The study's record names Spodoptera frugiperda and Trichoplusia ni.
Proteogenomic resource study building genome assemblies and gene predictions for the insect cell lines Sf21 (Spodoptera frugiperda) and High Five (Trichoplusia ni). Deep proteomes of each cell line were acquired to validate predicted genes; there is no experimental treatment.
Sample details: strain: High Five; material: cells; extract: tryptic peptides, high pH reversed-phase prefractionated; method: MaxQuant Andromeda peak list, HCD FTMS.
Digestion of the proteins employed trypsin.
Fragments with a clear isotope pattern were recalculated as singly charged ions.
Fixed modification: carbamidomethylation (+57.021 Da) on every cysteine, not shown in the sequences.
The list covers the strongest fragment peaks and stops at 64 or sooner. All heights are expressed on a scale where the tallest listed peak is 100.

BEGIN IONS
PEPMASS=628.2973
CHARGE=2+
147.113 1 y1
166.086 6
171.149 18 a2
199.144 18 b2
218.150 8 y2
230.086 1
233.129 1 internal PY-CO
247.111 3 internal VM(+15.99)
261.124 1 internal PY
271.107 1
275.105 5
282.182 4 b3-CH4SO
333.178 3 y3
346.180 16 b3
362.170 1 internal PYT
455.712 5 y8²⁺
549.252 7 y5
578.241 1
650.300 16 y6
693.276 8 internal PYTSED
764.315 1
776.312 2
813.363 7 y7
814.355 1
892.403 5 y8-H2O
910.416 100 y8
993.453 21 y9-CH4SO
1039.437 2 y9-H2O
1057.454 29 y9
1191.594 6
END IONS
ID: VVM(+15.99)PYTSEDAK
Confidence in the match: 99%
Molecular formula: C54H86N12O20S; Calculated monoisotopic mass: 1254.5802 Da; Share of listed intensity explained: 92%; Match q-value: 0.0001; Protein: Pyruvate dehydrogenase E1 component subunit beta (LOC113496524, A0A7E5VTA1); Location: 174-184